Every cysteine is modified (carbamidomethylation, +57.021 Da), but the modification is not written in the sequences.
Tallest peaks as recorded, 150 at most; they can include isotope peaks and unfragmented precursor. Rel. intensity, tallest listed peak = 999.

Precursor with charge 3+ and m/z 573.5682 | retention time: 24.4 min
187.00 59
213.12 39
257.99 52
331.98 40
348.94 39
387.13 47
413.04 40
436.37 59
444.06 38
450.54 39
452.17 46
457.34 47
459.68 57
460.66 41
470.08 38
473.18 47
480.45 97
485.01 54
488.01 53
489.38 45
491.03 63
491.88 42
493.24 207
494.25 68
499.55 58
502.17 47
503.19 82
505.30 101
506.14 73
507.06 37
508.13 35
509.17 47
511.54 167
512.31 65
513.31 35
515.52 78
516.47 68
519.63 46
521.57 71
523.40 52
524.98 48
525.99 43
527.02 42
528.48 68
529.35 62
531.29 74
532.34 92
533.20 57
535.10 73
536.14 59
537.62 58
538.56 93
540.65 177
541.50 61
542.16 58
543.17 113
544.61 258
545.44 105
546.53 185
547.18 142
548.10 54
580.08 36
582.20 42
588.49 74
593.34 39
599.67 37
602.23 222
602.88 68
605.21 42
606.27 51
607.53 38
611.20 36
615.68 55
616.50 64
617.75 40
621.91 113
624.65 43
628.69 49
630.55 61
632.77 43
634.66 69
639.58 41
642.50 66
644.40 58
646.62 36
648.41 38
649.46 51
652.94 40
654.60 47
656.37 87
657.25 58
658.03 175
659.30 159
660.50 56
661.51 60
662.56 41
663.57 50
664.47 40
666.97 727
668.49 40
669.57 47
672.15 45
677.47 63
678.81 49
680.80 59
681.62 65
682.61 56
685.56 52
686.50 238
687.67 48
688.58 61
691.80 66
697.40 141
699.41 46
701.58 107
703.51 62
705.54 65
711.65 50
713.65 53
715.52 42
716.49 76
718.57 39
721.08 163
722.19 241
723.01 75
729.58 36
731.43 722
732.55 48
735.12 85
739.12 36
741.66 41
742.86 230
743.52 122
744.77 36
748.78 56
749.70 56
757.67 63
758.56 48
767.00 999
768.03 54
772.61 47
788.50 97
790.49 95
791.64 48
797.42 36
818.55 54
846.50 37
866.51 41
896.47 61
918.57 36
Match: DAAEEDERM(ox)YGSSSR [almost certain, 99%]
Molecular formula: C66H103N21O31S
Calculated mass: 1717.6850 Da
Explained intensity: 28%
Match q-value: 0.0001
Measured neutral mass: 1717.683 Da
Stretches of unproven order: D1-A2, R8-M9, G11-R15
Peak annotations: 767.00: y13^2+; 666.97: y11^2+; 731.43: y12^2+; 544.61: y9^2+; 602.23: y10^2+; 493.24: y5; 480.45: y8^2+; 532.34: b9^2+; 656.37: y6; 494.25: y5 iso1; 387.13: b4

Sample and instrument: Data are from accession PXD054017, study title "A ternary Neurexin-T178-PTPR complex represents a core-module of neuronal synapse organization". The study covers Mus musculus and Rattus norvegicus. Conditions of this sample: material: brain membrane fraction; genotype: NRX3 knockout; treatment: affinity purification with anti-NRX3; method: Orbitrap Elite, CID top10. Proteolytic enzyme: trypsin. Fragmentation was carried out by CID. MS2 resolution: low (0.5 m/z tolerance).